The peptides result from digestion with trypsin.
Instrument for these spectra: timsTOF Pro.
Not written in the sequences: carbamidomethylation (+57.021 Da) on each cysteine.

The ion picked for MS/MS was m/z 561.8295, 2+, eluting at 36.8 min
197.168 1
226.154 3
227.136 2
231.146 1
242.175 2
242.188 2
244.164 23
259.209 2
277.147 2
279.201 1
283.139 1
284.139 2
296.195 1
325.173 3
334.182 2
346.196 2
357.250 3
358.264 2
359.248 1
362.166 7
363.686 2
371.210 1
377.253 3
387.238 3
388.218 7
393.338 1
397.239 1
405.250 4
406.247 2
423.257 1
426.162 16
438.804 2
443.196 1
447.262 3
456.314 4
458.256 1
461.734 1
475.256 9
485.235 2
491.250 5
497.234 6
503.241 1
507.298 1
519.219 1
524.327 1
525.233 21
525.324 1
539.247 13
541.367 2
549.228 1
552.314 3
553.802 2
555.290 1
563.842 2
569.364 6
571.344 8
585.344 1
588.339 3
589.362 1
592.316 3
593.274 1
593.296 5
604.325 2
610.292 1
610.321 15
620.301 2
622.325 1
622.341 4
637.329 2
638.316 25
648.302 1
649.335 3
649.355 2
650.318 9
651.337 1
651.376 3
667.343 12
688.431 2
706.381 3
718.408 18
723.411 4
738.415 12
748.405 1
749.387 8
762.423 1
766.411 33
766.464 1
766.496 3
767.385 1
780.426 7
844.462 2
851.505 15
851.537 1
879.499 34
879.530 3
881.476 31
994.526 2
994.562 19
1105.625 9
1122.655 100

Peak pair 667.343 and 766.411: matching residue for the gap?
The gap equals 99.068 and corresponds to valine (V), which has a residue mass of 99.068.

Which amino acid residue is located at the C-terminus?
Lysine, K.

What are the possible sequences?
KLYFDVIPK (very strong)

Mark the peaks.
226.154 (y2-H2O) | 227.136 (y2-NH3) | 242.188 (b2) | 244.164 (y2) | 325.173 (b5-H2O^2) | 334.182 (b5^2) | 357.250 (y3) | 377.253 (a3) | 387.238 (b3-H2O) | 388.218 (b3-NH3) | 405.250 (b3) | 426.162 (internal YFD) | 456.314 (y4) | 475.256 (internal FDVI) | 524.327 (a4) | 525.233 (internal YFDV) | 539.247 (internal LYFD) | 552.314 (b4) | 571.344 (y5) | 649.335 (b5-H2O) | 650.318 (b5-NH3) | 667.343 (b5) | 718.408 (y6) | 738.415 (a6) | 748.405 (b6-H2O) | 749.387 (b6-NH3) | 766.411 (b6) | 851.505 (a7) | 879.499 (b7) | 881.476 (y7) | 994.562 (y8) | 1122.655 (precursor)